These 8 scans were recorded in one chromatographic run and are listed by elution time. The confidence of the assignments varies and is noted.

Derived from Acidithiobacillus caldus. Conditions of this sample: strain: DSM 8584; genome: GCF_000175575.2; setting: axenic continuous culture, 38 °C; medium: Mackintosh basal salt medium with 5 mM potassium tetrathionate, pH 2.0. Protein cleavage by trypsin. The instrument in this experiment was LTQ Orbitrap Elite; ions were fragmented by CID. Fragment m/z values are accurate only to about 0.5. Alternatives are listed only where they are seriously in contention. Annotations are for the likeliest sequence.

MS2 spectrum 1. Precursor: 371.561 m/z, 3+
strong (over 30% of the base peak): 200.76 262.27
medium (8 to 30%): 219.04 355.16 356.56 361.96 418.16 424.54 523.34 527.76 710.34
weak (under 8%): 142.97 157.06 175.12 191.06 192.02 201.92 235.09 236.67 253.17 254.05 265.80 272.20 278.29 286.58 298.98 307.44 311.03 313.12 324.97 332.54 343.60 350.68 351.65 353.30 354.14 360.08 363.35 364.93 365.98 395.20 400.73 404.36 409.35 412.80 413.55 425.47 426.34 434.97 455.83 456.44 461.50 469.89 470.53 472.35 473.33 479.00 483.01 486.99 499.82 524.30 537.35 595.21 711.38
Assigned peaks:
* 175.12 = y1 +R
* 472.35 = y4 +PSL
* 479.00 = y9(2+)
* 473.33 = y4 isotope
Shortlist:
  RRLAGSPSLR	more likely than not

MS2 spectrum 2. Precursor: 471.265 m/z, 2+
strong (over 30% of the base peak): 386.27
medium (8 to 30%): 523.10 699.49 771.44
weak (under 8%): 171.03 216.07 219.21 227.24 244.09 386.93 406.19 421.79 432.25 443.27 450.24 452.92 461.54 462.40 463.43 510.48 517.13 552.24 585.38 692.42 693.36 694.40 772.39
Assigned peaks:
* 771.44 = y6
* 386.27 = y6(2+)
* 171.03 = b2 +VA
* 772.39 = y6 isotope
Shortlist:
  VAPELWAR	about even

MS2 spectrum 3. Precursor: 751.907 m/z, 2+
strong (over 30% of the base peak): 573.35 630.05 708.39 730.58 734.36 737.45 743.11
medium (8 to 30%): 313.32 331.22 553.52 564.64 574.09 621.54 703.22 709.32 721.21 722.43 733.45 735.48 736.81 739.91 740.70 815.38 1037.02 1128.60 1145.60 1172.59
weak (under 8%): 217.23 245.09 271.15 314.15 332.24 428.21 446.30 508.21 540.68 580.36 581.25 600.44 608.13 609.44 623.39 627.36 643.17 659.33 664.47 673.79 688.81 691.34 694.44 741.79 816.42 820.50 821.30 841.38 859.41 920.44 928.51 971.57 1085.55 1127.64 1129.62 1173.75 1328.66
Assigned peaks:
* 331.22 = y2 +RR
* 446.30 = y3 +D
* 1145.60 = y10
* 573.35 = y10(2+)
* 630.05 = y11(2+) +L
* 245.09 = b2 +MI
* 627.36 = b6
* 928.51 = b9 +IST
* 1172.59 = b11 +ED
* 1328.66 = b12 +R
* 313.32 = y2-H2O
* 428.21 = y3-H2O
* 659.33 = y5-NH3
* 859.41 = y7-NH3
* 1127.64 = y10-H2O
* 1128.60 = y10-NH3
* 508.21 = b5-H2O
* 609.44 = b6-H2O
* 722.43 = b7-H2O
* 217.23 = a2
* 743.11 = p-H2O(2+)
* 1129.62 = y10-NH3 isotope
* 1173.75 = b11 isotope
Shortlist:
  MILPATISTEDRR	almost certain
Formula: C63H111N19O21S
Monoisotopic mass: 1501.7923 Da
Taxon: Acidithiobacillus caldus

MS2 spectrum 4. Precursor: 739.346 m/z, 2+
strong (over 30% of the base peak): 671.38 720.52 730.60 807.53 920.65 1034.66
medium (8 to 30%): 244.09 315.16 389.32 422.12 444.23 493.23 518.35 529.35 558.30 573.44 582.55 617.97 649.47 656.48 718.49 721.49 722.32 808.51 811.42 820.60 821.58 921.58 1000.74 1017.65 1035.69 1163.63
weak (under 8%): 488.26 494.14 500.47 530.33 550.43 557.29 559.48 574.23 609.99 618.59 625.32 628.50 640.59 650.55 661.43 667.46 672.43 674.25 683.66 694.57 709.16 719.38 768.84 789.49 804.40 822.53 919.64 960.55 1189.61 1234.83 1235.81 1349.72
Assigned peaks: nothing assigned
Shortlist: no peptide assigned

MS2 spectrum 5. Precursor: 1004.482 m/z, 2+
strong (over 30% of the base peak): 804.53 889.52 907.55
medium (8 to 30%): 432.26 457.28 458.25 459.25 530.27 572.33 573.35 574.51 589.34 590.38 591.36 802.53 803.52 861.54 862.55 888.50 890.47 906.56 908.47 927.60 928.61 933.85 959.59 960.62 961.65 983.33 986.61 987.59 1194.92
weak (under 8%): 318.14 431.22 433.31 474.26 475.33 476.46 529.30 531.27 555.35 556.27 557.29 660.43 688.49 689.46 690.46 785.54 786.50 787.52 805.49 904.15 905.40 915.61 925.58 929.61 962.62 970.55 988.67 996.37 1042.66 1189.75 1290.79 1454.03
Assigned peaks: nothing assigned
Shortlist: none found

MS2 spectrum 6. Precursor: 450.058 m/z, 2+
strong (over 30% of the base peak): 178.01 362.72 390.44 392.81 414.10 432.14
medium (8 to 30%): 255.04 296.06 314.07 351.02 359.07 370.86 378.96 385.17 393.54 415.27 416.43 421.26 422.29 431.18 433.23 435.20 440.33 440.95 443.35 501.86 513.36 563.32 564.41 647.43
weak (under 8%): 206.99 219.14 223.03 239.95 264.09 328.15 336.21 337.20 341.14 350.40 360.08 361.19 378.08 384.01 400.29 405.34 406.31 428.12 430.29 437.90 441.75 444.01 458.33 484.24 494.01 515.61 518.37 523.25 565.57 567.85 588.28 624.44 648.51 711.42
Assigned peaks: nothing assigned
Shortlist: no reliable match

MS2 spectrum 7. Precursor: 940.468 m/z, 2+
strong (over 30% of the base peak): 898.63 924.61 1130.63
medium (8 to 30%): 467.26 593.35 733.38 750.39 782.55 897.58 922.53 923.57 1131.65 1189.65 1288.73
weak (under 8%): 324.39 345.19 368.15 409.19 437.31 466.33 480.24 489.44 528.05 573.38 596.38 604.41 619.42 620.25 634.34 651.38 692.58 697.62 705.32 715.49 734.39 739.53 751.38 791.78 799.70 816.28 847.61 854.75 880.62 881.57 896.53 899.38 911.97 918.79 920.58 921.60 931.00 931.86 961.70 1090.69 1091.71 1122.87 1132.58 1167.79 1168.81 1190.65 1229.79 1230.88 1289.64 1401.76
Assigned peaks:
* 1130.63 = y10
* 1229.79 = y11 +V
* 651.38 = b5
* 750.39 = b6 +V
* 634.34 = b5-NH3
* 733.38 = b6-NH3
* 1189.65 = b10-NH3
* 734.39 = b6-NH3 isotope
* 751.38 = b6 isotope
* 1131.65 = y10 isotope
* 1190.65 = b10-NH3 isotope
* 1230.88 = y11 isotope
Shortlist:
  MLENYVPPFDATVVER	about even

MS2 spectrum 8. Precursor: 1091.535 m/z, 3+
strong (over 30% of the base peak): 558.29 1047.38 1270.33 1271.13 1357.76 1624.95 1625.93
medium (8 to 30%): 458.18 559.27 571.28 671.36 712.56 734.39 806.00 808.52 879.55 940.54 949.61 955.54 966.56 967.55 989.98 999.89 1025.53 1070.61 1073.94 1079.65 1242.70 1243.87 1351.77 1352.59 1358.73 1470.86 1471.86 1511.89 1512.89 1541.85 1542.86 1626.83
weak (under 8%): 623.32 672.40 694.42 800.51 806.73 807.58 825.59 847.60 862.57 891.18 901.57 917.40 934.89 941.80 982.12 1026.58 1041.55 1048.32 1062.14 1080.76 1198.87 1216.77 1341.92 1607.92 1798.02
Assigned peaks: nothing assigned
Shortlist: no confident match